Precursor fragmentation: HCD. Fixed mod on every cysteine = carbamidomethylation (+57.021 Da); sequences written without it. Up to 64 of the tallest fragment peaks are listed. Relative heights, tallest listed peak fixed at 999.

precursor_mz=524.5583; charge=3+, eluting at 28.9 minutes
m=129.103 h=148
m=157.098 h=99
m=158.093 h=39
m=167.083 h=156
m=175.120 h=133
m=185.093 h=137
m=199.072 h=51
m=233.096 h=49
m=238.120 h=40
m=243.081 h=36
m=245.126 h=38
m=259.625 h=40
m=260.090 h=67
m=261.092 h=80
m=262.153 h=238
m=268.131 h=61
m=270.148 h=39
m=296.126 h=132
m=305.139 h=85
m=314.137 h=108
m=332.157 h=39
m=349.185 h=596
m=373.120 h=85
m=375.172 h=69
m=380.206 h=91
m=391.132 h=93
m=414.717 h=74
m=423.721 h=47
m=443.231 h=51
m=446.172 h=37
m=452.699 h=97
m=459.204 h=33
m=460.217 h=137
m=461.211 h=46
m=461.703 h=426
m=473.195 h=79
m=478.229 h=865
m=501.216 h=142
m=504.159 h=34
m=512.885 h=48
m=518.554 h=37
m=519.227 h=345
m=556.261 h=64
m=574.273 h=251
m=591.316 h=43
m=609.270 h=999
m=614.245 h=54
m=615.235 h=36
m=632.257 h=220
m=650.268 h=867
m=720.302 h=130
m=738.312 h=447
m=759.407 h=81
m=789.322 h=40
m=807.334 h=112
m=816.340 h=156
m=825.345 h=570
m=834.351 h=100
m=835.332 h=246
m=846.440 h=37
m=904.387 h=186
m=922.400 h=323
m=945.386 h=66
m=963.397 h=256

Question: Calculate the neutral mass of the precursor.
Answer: Applying (m/z − 1.00728) × 3 yields 1570.653 Da.

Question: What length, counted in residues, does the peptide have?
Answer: 14 residues in total.

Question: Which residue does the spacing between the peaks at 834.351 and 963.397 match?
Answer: For a gap of 129.046, the match is glutamate (E), with residue mass 129.043.

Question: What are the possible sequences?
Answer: KMDGSMPSEMESSR 99%

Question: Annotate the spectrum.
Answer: {"175.120": "y1", "262.153": "y2", "349.185": "y3", "478.229": "y4", "609.270": "y5", "305.139": "y5^2", "738.312": "y6", "825.345": "y7", "922.400": "y8", "461.703": "y8^2", "375.172": "b3", "519.227": "b5", "650.268": "b6", "834.351": "b8", "963.397": "b9", "158.093": "y1-NH3", "245.126": "y2-NH3", "332.157": "y3-NH3", "460.217": "y4-H2O", "720.302": "y6-H2O", "807.334": "y7-H2O", "904.387": "y8-H2O", "452.699": "y8-H2O^2", "501.216": "b5-H2O", "632.257": "b6-H2O", "816.340": "b8-H2O", "945.386": "b9-H2O", "473.195": "b9-H2O^2", "518.554": "p-H2O^3", "157.098": "PS-CO internal", "167.083": "PS-H2O internal", "185.093": "PS internal", "233.096": "EM-CO internal", "243.081": "EM-H2O internal", "260.090": "DGS internal", "261.092": "EM internal", "296.126": "PSE-H2O internal", "314.137": "PSE internal", "391.132": "MDGS internal"}